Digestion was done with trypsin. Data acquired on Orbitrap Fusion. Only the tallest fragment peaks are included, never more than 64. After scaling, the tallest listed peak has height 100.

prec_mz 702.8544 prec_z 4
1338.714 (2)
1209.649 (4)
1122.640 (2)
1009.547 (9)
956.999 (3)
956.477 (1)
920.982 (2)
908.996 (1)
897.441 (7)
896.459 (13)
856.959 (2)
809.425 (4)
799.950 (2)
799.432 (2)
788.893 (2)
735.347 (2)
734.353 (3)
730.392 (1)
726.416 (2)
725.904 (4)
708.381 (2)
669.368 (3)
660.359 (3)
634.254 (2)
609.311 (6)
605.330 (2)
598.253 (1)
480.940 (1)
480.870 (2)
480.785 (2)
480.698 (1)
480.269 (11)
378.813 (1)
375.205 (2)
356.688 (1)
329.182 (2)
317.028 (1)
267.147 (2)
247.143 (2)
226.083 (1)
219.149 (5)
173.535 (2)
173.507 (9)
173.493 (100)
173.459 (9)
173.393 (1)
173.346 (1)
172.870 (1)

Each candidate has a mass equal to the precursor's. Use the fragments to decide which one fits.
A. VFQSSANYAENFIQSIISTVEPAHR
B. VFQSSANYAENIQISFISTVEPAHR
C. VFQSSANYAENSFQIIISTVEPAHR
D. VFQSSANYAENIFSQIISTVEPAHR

Option A. The number of matched b and y ions is 16 for A, 11 for B, 12 for C and 13 for D.

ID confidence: 99%
Assigned peaks:
896.459 → y_8
480.269 → y_4
1009.547 → y_9
609.311 → y_5
219.149 → a_2
809.425 → y_7
725.904 → y_13++
1209.649 → y_11
660.359 → y_12-H2O++
734.353 → b_7
669.368 → y_12++
247.143 → b_2
708.381 → y_6
920.982 → y_16++
375.205 → b_3
329.182 → int(IQS)
605.330 → y_11++
799.432 → y_14++
1122.640 → y_10